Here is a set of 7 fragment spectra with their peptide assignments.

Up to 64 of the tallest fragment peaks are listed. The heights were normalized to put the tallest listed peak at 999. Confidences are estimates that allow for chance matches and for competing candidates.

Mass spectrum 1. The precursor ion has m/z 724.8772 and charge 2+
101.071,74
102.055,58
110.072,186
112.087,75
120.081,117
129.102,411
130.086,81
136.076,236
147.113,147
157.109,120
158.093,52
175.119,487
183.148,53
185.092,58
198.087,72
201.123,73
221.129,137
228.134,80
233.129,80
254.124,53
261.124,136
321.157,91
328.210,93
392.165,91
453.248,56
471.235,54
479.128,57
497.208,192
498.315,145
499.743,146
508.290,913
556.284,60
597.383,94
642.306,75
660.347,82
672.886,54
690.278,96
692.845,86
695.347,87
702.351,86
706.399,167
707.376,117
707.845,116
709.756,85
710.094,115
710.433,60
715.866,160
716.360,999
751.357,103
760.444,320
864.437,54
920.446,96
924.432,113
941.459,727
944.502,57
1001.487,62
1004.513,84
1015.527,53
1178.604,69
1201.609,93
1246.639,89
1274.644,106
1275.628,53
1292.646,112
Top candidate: RNYAHALDGLYR
How sure: 0.99
Mods: none
Identified fragments:
175.119 → y1 +R
508.290 → y4 +GLY
944.502 → y8
1015.527 → y9 +A
1178.604 → y10 +Y
1292.646 → y11 +N
642.306 → b5
941.459 → b8 +ALD
471.235 → b8^2
499.743 → b9^2 +G
556.284 → b10^2 +L
1274.644 → b11 +Y
157.109 → y1-18
158.093 → y1-17
321.157 → y2-17
1275.628 → y11-17
254.124 → b2-17
695.347 → b6-18
924.432 → b8-17
1246.639 → a11
715.866 → parent-18^2
716.360 → parent-17^2
110.072 → H immonium
112.087 → R-17 immonium
136.076 → Y immonium

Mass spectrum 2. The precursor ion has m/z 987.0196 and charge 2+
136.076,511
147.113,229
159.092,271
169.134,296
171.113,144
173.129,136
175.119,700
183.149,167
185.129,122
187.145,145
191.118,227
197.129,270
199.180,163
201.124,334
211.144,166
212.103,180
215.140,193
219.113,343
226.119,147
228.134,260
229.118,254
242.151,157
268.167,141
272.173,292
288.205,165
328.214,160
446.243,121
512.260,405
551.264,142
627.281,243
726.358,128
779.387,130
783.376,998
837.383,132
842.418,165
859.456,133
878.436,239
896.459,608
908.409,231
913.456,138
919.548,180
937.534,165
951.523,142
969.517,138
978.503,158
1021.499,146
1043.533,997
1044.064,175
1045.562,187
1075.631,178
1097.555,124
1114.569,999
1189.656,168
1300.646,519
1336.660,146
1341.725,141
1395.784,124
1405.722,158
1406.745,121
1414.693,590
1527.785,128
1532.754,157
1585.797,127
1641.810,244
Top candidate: AFLGGLNWAFIGVDEAHR
How sure: 0.90
Mods: none
Identified fragments:
175.119 → y1 +R
512.260 → y4 +EAH
627.281 → y5 +D
726.358 → y6 +V
783.376 → y7 +G
896.459 → y8 +I
1043.533 → y9 +F
1114.569 → y10 +A
1300.646 → y11 +W
1414.693 → y12 +N
1527.785 → y13 +L
1641.810 → y15 +GG
219.113 → b2 +AF
446.243 → b5 +LGG
859.456 → b8 +LNW
1097.555 → y10-17
842.418 → b8-17
913.456 → b9-17
191.118 → a2
978.503 → parent-17^2
171.113 → int. LG
228.134 → int. LN
159.092 → W immonium

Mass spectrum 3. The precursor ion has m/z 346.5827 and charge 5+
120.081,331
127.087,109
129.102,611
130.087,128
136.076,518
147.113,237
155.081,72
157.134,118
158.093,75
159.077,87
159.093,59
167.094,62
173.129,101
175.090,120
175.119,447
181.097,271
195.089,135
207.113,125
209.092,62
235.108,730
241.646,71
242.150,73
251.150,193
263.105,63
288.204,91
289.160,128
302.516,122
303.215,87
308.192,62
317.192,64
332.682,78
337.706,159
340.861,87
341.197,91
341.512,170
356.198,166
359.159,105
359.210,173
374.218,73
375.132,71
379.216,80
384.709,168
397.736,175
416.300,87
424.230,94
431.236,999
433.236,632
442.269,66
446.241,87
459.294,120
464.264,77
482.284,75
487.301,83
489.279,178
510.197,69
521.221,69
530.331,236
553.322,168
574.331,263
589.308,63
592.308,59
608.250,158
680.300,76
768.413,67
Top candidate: IHQEGDALPGHSKPSR
How sure: 0.99
Mods: none
Identified fragments:
175.119 → y1 +R
487.301 → y4 +KPS
574.331 → y5 +S
356.198 → y6^2 +H
768.413 → y7 +G
384.709 → y7^2
433.236 → y8^2 +P
289.160 → y8^3
251.150 → b2 +IH
680.300 → b6
158.093 → y1-17
341.197 → y3-18
424.230 → y8-18^2

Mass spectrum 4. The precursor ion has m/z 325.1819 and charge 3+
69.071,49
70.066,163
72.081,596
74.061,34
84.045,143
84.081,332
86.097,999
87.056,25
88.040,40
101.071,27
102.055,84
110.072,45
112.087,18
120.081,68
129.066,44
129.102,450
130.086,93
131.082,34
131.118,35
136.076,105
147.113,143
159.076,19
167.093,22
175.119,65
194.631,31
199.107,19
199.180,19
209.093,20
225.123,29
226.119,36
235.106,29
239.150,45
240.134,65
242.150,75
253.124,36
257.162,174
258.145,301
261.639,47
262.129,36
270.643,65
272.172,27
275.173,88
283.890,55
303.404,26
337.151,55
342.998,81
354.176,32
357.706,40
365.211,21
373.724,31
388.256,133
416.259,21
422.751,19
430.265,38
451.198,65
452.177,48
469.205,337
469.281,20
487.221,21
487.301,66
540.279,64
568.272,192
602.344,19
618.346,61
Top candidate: ENKDVIQK
How sure: 0.99
Mods: none
Identified fragments:
147.113 → y1 +K
74.061 → y1^2
275.173 → y2 +Q
388.256 → y3 +I
194.631 → y3^2
602.344 → y5 +DV
422.751 → y7^2 +NK
487.221 → b4
129.102 → y1-18
130.086 → y1-17
257.162 → y2-18
258.145 → y2-17
354.176 → b3-18
469.205 → b4-18
235.106 → b4-18^2
568.272 → b5-18
102.055 → a1
242.150 → int. IQ
72.081 → V immonium
84.045 → E-18 immonium
84.081 → K-17 immonium
86.097 → L/I immonium
87.056 → N immonium
88.040 → D immonium
101.071 → Q immonium

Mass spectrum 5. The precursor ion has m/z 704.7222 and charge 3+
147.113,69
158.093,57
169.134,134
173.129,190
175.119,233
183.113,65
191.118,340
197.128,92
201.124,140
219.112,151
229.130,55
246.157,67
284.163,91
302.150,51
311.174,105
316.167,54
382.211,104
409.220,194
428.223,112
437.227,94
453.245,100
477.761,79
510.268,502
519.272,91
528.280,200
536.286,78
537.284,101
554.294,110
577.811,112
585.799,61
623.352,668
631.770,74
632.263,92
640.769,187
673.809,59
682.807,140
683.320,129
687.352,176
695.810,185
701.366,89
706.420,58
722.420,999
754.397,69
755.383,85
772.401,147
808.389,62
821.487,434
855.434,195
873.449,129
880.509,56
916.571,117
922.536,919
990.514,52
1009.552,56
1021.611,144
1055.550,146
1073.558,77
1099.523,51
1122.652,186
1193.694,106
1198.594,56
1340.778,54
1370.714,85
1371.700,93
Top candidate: AFPVNAATFATVTVVLTYAR
How sure: 0.99
Mods: none
Identified fragments:
175.119 → y1 +R
246.157 → y2 +A
409.220 → y3 +Y
510.268 → y4 +T
623.352 → y5 +L
722.420 → y6 +V
821.487 → y7 +V
922.536 → y8 +T
1021.611 → y9 +V
1122.652 → y10 +T
1193.694 → y11 +A
219.112 → b2 +AF
316.167 → b3 +P
772.401 → b8
990.514 → b10 +FA
158.093 → y1-17
229.130 → y2-17
754.397 → b8-18
191.118 → a2
169.134 → int. PV-28
173.129 → int. TV-28
183.113 → int. TV-18
197.128 → int. PV
201.124 → int. TV
311.174 → int. PVN
382.211 → int. PVNA
453.245 → int. PVNAA
554.294 → int. PVNAAT

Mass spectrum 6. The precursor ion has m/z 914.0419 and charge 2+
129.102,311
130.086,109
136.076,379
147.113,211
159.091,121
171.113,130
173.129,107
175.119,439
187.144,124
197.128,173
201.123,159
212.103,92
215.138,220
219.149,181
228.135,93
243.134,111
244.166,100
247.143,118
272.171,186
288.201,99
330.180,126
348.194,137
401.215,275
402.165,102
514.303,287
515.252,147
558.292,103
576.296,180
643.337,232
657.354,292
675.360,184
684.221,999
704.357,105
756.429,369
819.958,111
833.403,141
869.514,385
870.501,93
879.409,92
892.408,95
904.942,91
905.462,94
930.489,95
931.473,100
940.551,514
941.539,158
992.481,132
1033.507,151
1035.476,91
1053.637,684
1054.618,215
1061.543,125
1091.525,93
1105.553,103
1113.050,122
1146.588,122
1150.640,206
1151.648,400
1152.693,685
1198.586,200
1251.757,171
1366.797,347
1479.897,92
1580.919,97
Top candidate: VFTLDVVLALLELPER
How sure: 0.99
Mods: none
Identified fragments:
175.119 → y1 +R
401.215 → y3 +PE
514.303 → y4 +L
643.337 → y5 +E
756.429 → y6 +L
869.514 → y7 +L
940.551 → y8 +A
1053.637 → y9 +L
1152.693 → y10 +V
1251.757 → y11 +V
1366.797 → y12 +D
1479.897 → y13 +L
1580.919 → y14 +T
247.143 → b2 +VF
348.194 → b3 +T
576.296 → b5 +LD
675.360 → b6 +V
330.180 → b3-18
558.292 → b5-18
657.354 → b6-18
219.149 → a2
187.144 → int. TL-28
197.128 → int. TL-18
215.138 → int. TL
243.134 → int. LE

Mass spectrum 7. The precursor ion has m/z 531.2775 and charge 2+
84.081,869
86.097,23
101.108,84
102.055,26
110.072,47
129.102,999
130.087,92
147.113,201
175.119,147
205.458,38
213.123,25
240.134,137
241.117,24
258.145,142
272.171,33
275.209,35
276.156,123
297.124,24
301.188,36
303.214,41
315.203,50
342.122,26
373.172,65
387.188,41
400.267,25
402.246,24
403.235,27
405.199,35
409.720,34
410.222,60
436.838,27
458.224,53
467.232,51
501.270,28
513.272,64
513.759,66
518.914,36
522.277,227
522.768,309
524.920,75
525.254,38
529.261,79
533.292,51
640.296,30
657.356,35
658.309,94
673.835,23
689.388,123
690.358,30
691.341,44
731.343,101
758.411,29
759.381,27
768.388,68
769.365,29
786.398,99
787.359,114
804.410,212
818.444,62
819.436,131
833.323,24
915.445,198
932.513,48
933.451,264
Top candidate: KEDGVKEEK
How sure: 0.99
Mods: none
Identified fragments:
147.113 → y1 +K
276.156 → y2 +E
405.199 → y3 +E
533.292 → y4 +K
689.388 → y6 +GV
804.410 → y7 +D
933.451 → y8 +E
467.232 → y8^2
258.145 → b2 +KE
373.172 → b3 +D
529.261 → b5 +GV
657.356 → b6 +K
786.398 → b7 +E
915.445 → b8 +E
458.224 → b8^2
129.102 → y1-18
130.087 → y1-17
387.188 → y3-18
240.134 → b2-18
241.117 → b2-17
768.388 → b7-18
769.365 → b7-17
101.108 → a1
501.270 → a5
522.277 → parent-18^2
522.768 → parent-17^2
84.081 → K-17 immonium
102.055 → E immonium

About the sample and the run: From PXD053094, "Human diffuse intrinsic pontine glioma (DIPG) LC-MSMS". The biological source of the sample is Homo sapiens. The study examines how H3.3K27M oncohistones drive CREB5/ID1 expression to sustain stem-like states in diffuse intrinsic pontine glioma cells, and how CREB5 cooperates with BRG1. Flag-tag immunoprecipitation coupled with mass spectrometry was used to identify interaction partners of a Flag-tagged bait, compared with an empty-vector control. Sample details: material: anti-Flag immunoprecipitate from whole-cell lysate; extract: Flag affinity pull-down, SDS-PAGE gel bands. The digesting enzyme was trypsin. MS instrument: Q Exactive HF | fragmentation: HCD.